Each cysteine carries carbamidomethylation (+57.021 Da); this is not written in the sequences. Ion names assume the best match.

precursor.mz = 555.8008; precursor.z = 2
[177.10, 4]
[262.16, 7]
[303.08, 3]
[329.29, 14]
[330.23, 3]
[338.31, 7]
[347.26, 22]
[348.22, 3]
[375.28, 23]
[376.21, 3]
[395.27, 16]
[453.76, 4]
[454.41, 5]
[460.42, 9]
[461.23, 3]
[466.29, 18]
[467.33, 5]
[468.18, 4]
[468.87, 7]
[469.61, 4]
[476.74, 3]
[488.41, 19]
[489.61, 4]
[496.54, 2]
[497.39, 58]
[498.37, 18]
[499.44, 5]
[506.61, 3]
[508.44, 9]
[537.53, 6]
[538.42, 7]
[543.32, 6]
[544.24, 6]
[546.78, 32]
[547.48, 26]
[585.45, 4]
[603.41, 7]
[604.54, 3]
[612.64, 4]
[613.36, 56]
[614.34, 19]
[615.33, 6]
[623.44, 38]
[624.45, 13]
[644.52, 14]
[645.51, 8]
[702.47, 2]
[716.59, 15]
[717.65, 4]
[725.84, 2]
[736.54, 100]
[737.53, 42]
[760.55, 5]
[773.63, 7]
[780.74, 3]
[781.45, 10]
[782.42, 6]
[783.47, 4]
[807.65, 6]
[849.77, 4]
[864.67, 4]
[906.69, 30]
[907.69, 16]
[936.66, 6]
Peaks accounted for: [(262.16, "b3"), (338.31, "y2"), (347.26, "a4"), (375.28, "b4"), (376.21, "b4 13C"), (395.27, "y3"), (460.42, "a5"), (488.41, "b5"), (489.61, "b5 13C"), (508.44, "y4"), (546.78, "p-18^2"), (585.45, "b6-18"), (603.41, "b6"), (604.54, "b6 13C"), (623.44, "y5"), (624.45, "y5 13C"), (716.59, "b7"), (717.65, "b7 13C"), (736.54, "y6"), (737.53, "y6 13C"), (773.63, "b8"), (906.69, "y8"), (907.69, "y8 13C"), (936.66, "b9")]
Candidate: GFGILDLGYR, 0.99
Explained intensity: 54%

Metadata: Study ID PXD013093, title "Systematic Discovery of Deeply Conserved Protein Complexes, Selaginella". Sample organism: Selaginella moellendorffii. Sample conditions: run type: fraction series; material: green tissue; extract: native protein extract, size exclusion chromatography; fraction: SEC fraction 30. Protease: trypsin. MS/MS acquired on Orbitrap Fusion Lumos. The fragment scans are low resolution (about ±0.5 m/z).